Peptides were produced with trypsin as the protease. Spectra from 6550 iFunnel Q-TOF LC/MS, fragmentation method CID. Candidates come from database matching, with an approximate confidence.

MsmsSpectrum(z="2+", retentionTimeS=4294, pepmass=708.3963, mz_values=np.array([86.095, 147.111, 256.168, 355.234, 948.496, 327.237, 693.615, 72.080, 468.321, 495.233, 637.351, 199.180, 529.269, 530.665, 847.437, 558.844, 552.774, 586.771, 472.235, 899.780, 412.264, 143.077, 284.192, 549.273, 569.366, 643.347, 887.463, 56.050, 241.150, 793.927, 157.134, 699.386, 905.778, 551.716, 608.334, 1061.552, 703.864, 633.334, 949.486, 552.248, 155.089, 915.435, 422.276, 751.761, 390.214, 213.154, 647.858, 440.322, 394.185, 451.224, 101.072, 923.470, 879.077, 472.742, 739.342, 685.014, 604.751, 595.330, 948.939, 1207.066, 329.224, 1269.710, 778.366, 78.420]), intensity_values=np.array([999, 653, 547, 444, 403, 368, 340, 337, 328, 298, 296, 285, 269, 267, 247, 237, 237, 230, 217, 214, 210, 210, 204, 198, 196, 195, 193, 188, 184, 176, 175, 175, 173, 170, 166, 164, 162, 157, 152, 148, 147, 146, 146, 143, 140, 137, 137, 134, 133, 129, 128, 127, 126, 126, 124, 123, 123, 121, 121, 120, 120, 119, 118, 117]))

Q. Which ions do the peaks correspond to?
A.
| m/z | ion |
|---|---|
| 147.111 | y1 +K |
| 549.273 | y5 |
| 847.437 | y8 +GQL |
| 948.496 | y9 +T |
| 1061.552 | y10 +L |
| 637.351 | y12^2 +LV |
| 256.168 | b3 +AAL |
| 355.234 | b4 +V |
| 468.321 | b5 +L |
| 569.366 | b6 +T |
| 1269.710 | b13 |
| 440.322 | a5 |
| 699.386 | p-H2O^2 |
| 72.080 | immonium V |
| 86.095 | immonium L/I |
| 101.072 | immonium Q |

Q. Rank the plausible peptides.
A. AALVLTGQLGDVMK
Assignment confidence: 90%